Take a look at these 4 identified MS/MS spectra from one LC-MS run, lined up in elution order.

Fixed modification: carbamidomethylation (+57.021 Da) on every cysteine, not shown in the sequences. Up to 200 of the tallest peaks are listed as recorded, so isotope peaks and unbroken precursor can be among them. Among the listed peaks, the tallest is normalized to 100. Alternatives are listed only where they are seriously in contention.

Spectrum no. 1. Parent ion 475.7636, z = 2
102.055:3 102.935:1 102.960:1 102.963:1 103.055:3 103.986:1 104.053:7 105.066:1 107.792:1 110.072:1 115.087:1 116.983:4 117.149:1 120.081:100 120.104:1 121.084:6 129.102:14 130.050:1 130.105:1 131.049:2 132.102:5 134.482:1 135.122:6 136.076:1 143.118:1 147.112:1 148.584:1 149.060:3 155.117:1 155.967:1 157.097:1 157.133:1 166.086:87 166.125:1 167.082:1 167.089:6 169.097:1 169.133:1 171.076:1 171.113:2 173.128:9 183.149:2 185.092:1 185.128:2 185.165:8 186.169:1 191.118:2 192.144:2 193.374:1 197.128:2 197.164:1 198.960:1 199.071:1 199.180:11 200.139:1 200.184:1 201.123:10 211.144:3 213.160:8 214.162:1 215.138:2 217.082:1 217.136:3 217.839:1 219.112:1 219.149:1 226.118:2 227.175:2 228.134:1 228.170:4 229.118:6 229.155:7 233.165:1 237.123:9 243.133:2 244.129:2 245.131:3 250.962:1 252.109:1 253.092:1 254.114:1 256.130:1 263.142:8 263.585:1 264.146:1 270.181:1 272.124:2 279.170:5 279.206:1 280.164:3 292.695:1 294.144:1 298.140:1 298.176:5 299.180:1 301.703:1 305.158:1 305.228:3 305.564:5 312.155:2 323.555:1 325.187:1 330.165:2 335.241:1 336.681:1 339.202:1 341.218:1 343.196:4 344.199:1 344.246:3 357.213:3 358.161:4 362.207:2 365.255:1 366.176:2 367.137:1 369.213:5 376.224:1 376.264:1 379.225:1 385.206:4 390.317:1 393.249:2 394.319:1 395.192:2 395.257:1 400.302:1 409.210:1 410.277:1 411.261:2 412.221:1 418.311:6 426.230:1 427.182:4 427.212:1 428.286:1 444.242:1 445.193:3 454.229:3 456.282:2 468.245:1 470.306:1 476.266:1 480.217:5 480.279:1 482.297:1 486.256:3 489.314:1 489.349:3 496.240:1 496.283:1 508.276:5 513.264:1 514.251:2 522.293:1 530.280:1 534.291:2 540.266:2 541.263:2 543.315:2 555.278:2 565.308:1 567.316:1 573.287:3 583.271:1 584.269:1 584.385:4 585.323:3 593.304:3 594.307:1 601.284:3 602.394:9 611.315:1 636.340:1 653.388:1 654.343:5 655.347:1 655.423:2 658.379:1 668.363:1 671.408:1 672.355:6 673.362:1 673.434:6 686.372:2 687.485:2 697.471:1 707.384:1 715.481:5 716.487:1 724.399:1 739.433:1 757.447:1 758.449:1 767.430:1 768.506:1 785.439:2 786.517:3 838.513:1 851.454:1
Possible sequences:
  VKDLESLF [0.98]
Molecular formula: C44H71N9O14
Precursor error: +0.6 ppm
Share of listed intensity explained: 49%
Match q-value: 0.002
What each peak is: 102.055 (imm. E), 120.081 (imm. F), 121.084 (imm. F isotope), 166.086 (y1), 167.089 (y1 isotope), 173.128 (internal-SL-CO), 199.071 (internal-ES-H2O), 201.123 (internal-SL), 211.144 (b2-NH3), 215.138 (internal-LE-CO), 217.082 (internal-ES), 228.170 (b2), 229.118 (internal-DL), 243.133 (internal-LE), 244.129 (internal-KD), 279.170 (y2), 312.155 (internal-LES-H2O), 325.187 (b3-H2O), 330.165 (internal-LES), 336.681 (b6++), 343.196 (b3), 344.199 (b3 isotope), 357.213 (internal-KDL), 358.161 (internal-DLE), 426.230 (y7++), 428.286 (a4), 445.193 (internal-DLES), 456.282 (b4), 486.256 (internal-KDLE), 567.316 (b5-H2O), 585.323 (b5), 654.343 (b6-H2O), 655.347 (b6-H2O isotope), 672.355 (b6), 673.362 (b6 isotope), 757.447 (a7), 758.449 (a7 isotope), 767.430 (b7-H2O), 785.439 (b7), 851.454 (y7)

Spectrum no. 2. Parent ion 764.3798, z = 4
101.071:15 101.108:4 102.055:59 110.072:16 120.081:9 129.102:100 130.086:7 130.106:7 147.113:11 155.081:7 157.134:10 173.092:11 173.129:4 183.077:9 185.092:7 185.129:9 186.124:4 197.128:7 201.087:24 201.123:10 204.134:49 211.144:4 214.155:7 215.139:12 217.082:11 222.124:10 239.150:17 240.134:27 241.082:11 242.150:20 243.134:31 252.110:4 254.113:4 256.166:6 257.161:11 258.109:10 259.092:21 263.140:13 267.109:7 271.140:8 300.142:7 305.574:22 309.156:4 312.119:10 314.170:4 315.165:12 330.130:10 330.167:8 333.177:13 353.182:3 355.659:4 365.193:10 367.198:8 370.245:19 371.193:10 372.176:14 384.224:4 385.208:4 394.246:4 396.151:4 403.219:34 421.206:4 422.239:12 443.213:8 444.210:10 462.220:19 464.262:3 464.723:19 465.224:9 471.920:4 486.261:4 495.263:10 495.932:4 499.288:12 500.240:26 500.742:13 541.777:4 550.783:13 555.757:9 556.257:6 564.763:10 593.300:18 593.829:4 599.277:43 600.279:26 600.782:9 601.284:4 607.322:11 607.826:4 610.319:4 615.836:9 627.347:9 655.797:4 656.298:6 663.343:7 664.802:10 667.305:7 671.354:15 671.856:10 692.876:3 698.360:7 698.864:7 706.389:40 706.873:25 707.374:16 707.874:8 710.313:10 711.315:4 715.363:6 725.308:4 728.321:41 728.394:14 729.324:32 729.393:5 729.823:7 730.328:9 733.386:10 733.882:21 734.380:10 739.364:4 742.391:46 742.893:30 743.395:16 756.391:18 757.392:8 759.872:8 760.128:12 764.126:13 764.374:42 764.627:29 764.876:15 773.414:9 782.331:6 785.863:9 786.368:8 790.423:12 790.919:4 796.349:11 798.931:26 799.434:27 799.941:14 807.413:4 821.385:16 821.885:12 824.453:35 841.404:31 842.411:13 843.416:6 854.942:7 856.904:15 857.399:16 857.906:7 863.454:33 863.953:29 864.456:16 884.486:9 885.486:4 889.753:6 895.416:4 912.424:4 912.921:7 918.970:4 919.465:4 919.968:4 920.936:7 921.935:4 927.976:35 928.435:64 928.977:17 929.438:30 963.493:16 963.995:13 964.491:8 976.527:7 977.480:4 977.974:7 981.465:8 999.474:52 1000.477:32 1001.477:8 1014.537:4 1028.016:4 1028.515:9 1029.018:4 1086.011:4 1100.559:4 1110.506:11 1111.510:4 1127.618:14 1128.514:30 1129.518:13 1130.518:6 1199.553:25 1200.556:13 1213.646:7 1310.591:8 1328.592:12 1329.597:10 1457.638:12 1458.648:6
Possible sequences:
  KQIEQEKSELQAALEEAEASLEHEEGK as its M+1 isotope [0.99]
Molecular formula: C128H209N35O51
Share of listed intensity explained: 85%
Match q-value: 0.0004
What each peak is: 101.071 (imm. Q), 101.108 (a1), 102.055 (imm. E), 110.072 (imm. H), 120.081 (b2-H2O++), 129.102 (y1-H2O), 130.086 (y1-NH3), 130.106 (y1-H2O isotope), 147.113 (y1), 157.134 (internal-AL-CO), 173.092 (internal-EA-CO), 173.129 (internal-SL-CO), 183.077 (internal-EA-H2O), 185.129 (internal-AL), 186.124 (y2-H2O), 201.087 (internal-EA), 201.123 (internal-SL), 204.134 (y2), 214.155 (internal-QI-CO), 215.139 (internal-IE-CO), 217.082 (internal-SE), 239.150 (b2-H2O), 240.134 (b2-NH3), 241.082 (internal-EE-H2O), 242.150 (internal-QI), 243.134 (internal-IE), 256.166 (internal-AAL), 257.161 (b2), 258.109 (internal-EQ), 259.092 (internal-EE), 267.109 (internal-EH), 271.140 (internal-QAA), 300.142 (y5++), 312.119 (internal-EEA-H2O), 314.170 (internal-ALE), 315.165 (y3-H2O), 330.130 (internal-EEA), 330.167 (internal-SEL), 333.177 (y3), 353.182 (internal-QIE-H2O), 355.659 (y6-H2O++), 370.245 (b3), 371.193 (internal-QIE), 372.176 (internal-LEE), 384.224 (internal-LQAA), 385.208 (internal-AALE), 396.151 (internal-EHE), 421.206 (y7++), 443.213 (internal-ALEE), 444.210 (y4-H2O), 462.220 (y4), 464.723 (y8++), 465.224 (y8++ isotope), 486.261 (b8++), 495.263 (b13+++), 499.288 (b4), 500.240 (y9++), 500.742 (y9++ isotope), 541.777 (b9-H2O++), 550.783 (b9++), 555.757 (y10-H2O++), 556.257 (y10-H2O++ isotope), 564.763 (y10++), 599.277 (y5), 600.279 (y5 isotope), 601.284 (y5 2nd isotope), 607.322 (b10++), 607.826 (b10++ isotope), 610.319 (b5-NH3), 627.347 (b5), 655.797 (y12-H2O++), 656.298 (y12-H2O++ isotope), 664.802 (y12++), 671.354 (b11++), 671.856 (b11++ isotope), 698.360 (b12-NH3++), 698.864 (b12-NH3++ isotope), 706.873 (b12++), 707.374 (b12++ isotope), 707.874 (b12++ 2nd isotope), 710.313 (y6-H2O), 711.315 (y6-H2O isotope), 728.321 (y6), 728.394 (a6), 729.324 (y6 isotope), 729.393 (a6 isotope), 730.328 (y6 2nd isotope), 733.386 (b13-H2O++), 733.882 (b13-NH3++), 734.380 (b13-NH3++ isotope), 739.364 (b6-NH3), 742.391 (b13++), 742.893 (b13++ isotope), 743.395 (b13++ 2nd isotope), 756.391 (b6), 757.392 (b6 isotope), 759.872 (precursor-NH3++++), 760.128 (precursor-NH3++++ isotope), 764.126 (precursor++++), 764.374 (precursor++++ isotope), 764.627 (precursor++++ 2nd isotope), 764.876 (precursor++++ 3rd isotope), 785.863 (y14++), 786.368 (y14++ isotope), 790.423 (b14-NH3++), 790.919 (b14-NH3++ isotope), 798.931 (b14++), 799.434 (b14++ isotope), 799.941 (b14++ 2nd isotope), 821.385 (y15++), 821.885 (y15++ isotope), 841.404 (y7), 842.411 (y7 isotope), 843.416 (y7 2nd isotope), 854.942 (b15-NH3++), 856.904 (y16++), 857.399 (y16++ isotope), 857.906 (y16++ 2nd isotope), 863.454 (b15++), 863.953 (b15++ isotope), 864.456 (b15++ 2nd isotope), 884.486 (b7), 885.486 (b7 isotope), 895.416 (y24+++), 912.424 (y17-NH3++), 912.921 (y17-NH3++ isotope), 918.970 (b16-H2O++), 919.465 (b16-H2O++ isotope), 919.968 (b16-H2O++ 2nd isotope), 920.936 (y17++), 927.976 (b16++), 928.435 (y8), 929.438 (y8 isotope), 963.493 (b17++), 963.995 (b17++ isotope), 964.491 (b17++ 2nd isotope), 977.480 (y18++), 977.974 (y18++ isotope), 981.465 (y9-H2O), 999.474 (y9), 1000.477 (y9 isotope), 1001.477 (y9 2nd isotope), 1028.016 (b18++), 1028.515 (b18++ isotope), 1029.018 (b18++ 2nd isotope), 1100.559 (b9), 1110.506 (y10-H2O), 1111.510 (y10-H2O isotope), 1128.514 (y10), 1129.518 (y10 isotope), 1130.518 (y10 2nd isotope), 1199.553 (y11), 1200.556 (y11 isotope), 1213.646 (b10), 1310.591 (y12-H2O), 1328.592 (y12), 1329.597 (y12 isotope), 1457.638 (y13), 1458.648 (y13 isotope)

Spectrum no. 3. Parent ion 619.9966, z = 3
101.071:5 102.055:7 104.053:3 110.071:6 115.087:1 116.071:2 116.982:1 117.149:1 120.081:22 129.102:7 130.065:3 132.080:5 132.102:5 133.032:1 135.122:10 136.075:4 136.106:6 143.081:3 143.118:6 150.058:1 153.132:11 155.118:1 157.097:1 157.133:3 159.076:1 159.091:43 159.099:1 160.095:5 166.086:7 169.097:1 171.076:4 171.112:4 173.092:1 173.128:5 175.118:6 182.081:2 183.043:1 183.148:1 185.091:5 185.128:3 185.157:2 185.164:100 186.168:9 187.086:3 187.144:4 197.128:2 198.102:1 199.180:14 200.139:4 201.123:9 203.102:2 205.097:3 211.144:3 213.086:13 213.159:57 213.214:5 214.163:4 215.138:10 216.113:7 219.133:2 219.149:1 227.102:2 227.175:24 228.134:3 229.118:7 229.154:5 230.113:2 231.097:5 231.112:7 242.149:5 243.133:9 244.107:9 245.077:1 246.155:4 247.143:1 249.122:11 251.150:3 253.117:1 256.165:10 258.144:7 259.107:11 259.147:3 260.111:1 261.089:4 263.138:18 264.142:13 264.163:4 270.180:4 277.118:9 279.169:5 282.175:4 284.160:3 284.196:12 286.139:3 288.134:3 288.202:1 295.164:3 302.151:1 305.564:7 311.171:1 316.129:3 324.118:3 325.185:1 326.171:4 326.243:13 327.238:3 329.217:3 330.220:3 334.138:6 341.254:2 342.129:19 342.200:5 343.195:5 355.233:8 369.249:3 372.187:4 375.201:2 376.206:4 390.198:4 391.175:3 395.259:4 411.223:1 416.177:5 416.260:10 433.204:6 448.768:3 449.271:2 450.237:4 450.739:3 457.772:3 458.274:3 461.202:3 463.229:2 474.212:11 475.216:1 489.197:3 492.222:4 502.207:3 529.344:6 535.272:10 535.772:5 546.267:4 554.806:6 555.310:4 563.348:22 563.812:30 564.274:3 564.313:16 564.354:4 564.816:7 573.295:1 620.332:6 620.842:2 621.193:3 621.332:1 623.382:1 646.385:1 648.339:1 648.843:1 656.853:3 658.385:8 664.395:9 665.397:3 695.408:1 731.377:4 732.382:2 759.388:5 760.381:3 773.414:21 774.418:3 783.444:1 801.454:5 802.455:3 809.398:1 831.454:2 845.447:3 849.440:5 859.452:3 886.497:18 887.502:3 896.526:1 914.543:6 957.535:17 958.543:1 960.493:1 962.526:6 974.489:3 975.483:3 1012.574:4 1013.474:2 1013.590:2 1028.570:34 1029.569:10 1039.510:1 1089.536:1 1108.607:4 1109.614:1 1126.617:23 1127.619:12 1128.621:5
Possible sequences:
  VLEFGWPDLHTPALEK[Label:13C(6)] [0.99]
Molecular formula: C82[13C]6H130N20O24
Precursor error: -4.8 ppm
Share of listed intensity explained: 40%
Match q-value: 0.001
What each peak is: 102.055 (imm. E), 110.071 (imm. H), 120.081 (imm. F), 135.122 (y1-H2O), 136.106 (y1-NH3), 153.132 (y1), 159.091 (imm. W), 160.095 (imm. W isotope), 185.164 (a2), 186.168 (a2 isotope), 213.159 (b2), 214.163 (b2 isotope), 264.163 (y2-H2O), 282.175 (y2), 316.129 (internal-EFG-H2O), 326.171 (internal-PDL), 334.138 (internal-EFG), 342.200 (b3), 390.198 (internal-LEF), 391.175 (internal-FGW), 395.259 (y3), 411.223 (internal-PALE), 448.768 (y8-H2O++), 449.271 (y8-H2O++ isotope), 457.772 (y8++), 458.274 (y8++ isotope), 463.229 (internal-PDLH), 554.806 (y10-H2O++), 555.310 (y10-H2O++ isotope), 563.348 (y5), 563.812 (y10++), 564.274 (internal-PDLHT), 564.313 (y10++ isotope), 564.816 (y10++ 2nd isotope), 646.385 (y6-H2O), 648.339 (y11-NH3++), 648.843 (y11-NH3++ isotope), 656.853 (y11++), 664.395 (y6), 665.397 (y6 isotope), 783.444 (y7-H2O), 801.454 (y7), 802.455 (y7 isotope), 896.526 (y8-H2O), 914.543 (y8), 1108.607 (y10-H2O), 1109.614 (y10-H2O isotope), 1126.617 (y10), 1127.619 (y10 isotope), 1128.621 (y10 2nd isotope)

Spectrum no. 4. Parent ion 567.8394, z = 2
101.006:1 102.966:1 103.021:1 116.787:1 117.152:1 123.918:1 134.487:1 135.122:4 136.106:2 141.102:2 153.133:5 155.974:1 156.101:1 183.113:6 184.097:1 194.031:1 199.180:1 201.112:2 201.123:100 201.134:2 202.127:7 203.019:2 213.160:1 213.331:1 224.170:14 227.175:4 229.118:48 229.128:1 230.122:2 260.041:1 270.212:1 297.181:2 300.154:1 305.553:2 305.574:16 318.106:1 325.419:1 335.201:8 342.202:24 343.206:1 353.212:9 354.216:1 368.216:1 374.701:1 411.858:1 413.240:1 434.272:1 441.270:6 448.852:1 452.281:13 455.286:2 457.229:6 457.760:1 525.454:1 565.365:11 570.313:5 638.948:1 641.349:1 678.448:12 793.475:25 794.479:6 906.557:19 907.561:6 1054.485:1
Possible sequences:
  DLLDLLVEAK[Label:13C(6)] [0.99]
Molecular formula: C45[13C]6H89N11O17
Precursor error: +0.3 ppm
Share of listed intensity explained: 84%
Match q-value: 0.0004
What each peak is: 135.122 (y1-H2O), 136.106 (y1-NH3), 153.133 (y1), 199.180 (internal-LL-CO), 201.123 (a2), 202.127 (a2 isotope), 213.160 (internal-LV), 224.170 (y2), 227.175 (internal-LL), 229.118 (b2), 230.122 (b2 isotope), 300.154 (internal-VEA), 335.201 (y3-H2O), 342.202 (b3), 343.206 (b3 isotope), 353.212 (y3), 354.216 (y3 isotope), 413.240 (internal-LVEA), 434.272 (y4-H2O), 441.270 (internal-DLLV), 452.281 (y4), 455.286 (internal-LLDL), 457.229 (b4), 565.365 (y5), 570.313 (b5), 678.448 (y6), 793.475 (y7), 794.479 (y7 isotope), 906.557 (y8), 907.561 (y8 isotope)

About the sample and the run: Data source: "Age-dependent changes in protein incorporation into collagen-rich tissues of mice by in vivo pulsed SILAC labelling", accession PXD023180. Species sampled: Mus musculus. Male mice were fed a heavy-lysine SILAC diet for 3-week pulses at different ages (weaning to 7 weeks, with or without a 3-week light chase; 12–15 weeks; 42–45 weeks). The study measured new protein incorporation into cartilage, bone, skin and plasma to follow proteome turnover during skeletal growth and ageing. Bone/cartilage: DTT/IAA, 4 M GuHCl, trypsin; plasma and cryomilled skin: urea/SDS extraction, methanol/chloroform precipitation, trypsin; C18 SPE. Nano-LC (50 cm EASY-Spray, 60 min gradient) on Orbitrap Fusion Lumos or Q Exactive HF. The sample: treatment: pulsed SILAC heavy lysine diet. Protease: trypsin. Acquired with HCD fragmentation.